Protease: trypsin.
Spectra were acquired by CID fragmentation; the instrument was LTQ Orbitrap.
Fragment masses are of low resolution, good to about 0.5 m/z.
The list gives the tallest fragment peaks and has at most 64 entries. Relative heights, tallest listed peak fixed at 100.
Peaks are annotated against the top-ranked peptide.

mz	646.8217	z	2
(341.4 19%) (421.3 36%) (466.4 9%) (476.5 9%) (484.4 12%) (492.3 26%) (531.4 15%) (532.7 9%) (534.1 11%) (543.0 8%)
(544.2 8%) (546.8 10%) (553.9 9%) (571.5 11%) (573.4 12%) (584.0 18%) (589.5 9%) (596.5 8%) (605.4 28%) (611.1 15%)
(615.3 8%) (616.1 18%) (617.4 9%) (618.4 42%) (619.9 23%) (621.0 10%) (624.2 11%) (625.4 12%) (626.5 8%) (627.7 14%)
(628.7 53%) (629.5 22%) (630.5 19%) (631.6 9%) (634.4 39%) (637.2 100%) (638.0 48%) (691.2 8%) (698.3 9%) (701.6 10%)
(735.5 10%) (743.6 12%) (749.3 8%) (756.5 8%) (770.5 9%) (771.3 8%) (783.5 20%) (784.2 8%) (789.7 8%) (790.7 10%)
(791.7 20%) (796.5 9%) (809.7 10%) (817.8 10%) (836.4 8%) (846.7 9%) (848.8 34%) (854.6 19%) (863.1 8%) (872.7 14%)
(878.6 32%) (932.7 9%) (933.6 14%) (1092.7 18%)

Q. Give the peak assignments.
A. y3 (421.3); y4 (492.3); y5 (605.4); y6 (791.7); y7 (878.6); y9 (1092.7); b8 (872.7); b5-H2O (484.4); b7-H2O (783.5); b8-H2O (854.6)

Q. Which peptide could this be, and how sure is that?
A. EATLSWLANC[Carbamidomethyl]K - very strong

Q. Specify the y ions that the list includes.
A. y3, y4, y5, y6, y7 and y9.

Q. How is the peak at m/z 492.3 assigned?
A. Peak at m/z 492.3, assigned y4: the last 4 residues (ANCK), charge 1+.

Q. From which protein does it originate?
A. Protein furry homolog (Fry, E9Q8I9), residues 2798 to 2808.

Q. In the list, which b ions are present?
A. b8.